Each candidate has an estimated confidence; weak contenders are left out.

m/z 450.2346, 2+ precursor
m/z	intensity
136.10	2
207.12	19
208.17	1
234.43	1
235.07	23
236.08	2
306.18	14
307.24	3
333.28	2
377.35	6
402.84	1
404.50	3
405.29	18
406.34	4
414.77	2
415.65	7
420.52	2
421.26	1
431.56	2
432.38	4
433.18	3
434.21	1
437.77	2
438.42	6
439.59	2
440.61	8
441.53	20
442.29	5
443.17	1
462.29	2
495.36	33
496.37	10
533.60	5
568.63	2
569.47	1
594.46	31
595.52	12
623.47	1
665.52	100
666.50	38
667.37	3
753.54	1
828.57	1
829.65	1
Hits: {"AYAVGGSFK": 0.99}
Modifications: none
Elemental formula: C42H62N10O12
Calculated monoisotopic mass: 898.4549 Da
Precursor error: -0.2 ppm
Intensity explained: 83%
Bond coverage: 5 of 8
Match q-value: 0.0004
From protein: Pentapeptide repeat-containing protein (SELMODRAFT_95422, D8RKJ9)
Residues whose order the peaks leave open: G6-K9
Peaks accounted for:
136.10	2	Y immonium
207.12	19	a2
208.17	1	?
234.43	1	?
235.07	23	b2
236.08	2	?
306.18	14	b3
307.24	3	?
333.28	2	?
377.35	6	a4
402.84	1	?
404.50	3	?
405.29	18	b4
406.34	4	b4 13C
414.77	2	y8 2+
415.65	7	?
420.52	2	?
421.26	1	?
431.56	2	?
432.38	4	?
433.18	3	?
434.21	1	?
437.77	2	?
438.42	6	y4
439.59	2	y4 13C
440.61	8	?
441.53	20	p-H2O 2+
442.29	5	?
443.17	1	?
462.29	2	?
495.36	33	y5
496.37	10	y5 13C
533.60	5	?
568.63	2	?
569.47	1	?
594.46	31	y6
595.52	12	y6 13C
623.47	1	?
665.52	100	y7
666.50	38	y7 13C
667.37	3	?
753.54	1	?
828.57	1	?
829.65	1	?

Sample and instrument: The biological source of the sample is Selaginella moellendorffii. Sample conditions: run type: fraction series; material: green tissue; extract: native protein extract, size exclusion chromatography; fraction: SEC fraction 30. Digested with trypsin. The instrument in this experiment was Orbitrap Fusion Lumos. Fragment masses are of low resolution, good to about 0.5 m/z.